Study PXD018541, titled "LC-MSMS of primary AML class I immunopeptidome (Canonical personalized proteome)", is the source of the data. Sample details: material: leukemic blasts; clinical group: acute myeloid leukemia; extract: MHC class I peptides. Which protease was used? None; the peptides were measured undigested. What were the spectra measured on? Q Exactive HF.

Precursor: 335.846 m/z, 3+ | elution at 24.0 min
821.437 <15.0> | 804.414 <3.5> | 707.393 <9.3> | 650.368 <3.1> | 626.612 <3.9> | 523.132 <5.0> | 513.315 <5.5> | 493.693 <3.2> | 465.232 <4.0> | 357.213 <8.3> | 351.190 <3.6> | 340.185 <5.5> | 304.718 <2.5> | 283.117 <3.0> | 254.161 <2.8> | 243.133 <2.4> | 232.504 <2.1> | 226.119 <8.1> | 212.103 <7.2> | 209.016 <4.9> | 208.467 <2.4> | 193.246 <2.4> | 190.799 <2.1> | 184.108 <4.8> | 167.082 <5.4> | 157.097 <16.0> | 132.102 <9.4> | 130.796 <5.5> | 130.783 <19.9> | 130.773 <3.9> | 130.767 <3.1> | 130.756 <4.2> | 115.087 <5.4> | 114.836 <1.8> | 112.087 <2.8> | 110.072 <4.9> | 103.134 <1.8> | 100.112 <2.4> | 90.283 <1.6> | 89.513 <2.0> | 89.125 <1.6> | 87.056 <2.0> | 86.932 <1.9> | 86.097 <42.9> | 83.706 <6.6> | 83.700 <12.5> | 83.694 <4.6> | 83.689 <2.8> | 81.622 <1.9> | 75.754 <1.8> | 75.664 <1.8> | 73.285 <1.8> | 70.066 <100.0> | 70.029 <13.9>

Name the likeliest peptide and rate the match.
SPNGHRPQL, near certain, 99%

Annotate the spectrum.
- imm(P), 70.066
- imm(L/I), 86.097
- a2, 157.097
- y7, 821.437
- y1, 132.102
- y6, 707.393
- y3, 357.213
- internal-PQ, 226.119
- internal-PN, 212.103
- y3-NH3, 340.185
- y4, 513.315
- b2-H2O, 167.082
- imm(H), 110.072
- internal-PN-CO, 184.108
- internal-NGHR, 465.232
- internal-GHR, 351.190
- y7-NH3, 804.414
- y5, 650.368
- imm(R-NH3), 112.087
- internal-RP, 254.161
- y2-NH3, 243.133
- imm(N), 87.056

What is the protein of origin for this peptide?
WASH complex subunit 2A (WASHC2A, Q641Q2), residues 1075 to 1083; the same sequence is also encoded elsewhere (other genes: 1).